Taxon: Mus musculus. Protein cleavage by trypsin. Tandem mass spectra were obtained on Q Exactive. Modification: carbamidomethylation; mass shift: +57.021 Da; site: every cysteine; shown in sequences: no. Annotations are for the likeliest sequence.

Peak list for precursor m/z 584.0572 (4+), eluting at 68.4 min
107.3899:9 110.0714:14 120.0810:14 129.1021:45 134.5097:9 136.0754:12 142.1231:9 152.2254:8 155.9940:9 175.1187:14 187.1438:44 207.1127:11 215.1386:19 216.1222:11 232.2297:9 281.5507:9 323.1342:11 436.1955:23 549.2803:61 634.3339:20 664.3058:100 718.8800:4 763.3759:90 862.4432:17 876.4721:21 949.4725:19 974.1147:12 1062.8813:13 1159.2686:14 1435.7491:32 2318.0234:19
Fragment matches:
y_5 664.3058
y_6 763.3759
y_4 549.2803
a_2 187.1438
y_3 436.1955
b_8 876.4721
b_12-H2O²⁺ 634.3339
y_8 949.4725
b_2 215.1386
y_7 862.4432
y_1 175.1187
Imm-F 120.0810
ID: LTGMAFRVPTPNVSVVDLTCR (confidence 90%)
Modifications: only the fixed ones
Formula: C101H169N29O30S2
Theoretical neutral mass: 2332.2032 Da
Error: -1.5 ppm
Intensity explained: 63%
Backbone bonds with an ion: 9 of 20
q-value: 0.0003
Residues whose order the peaks leave open: L1-T2, G3-V8, P9-V13, T19-C20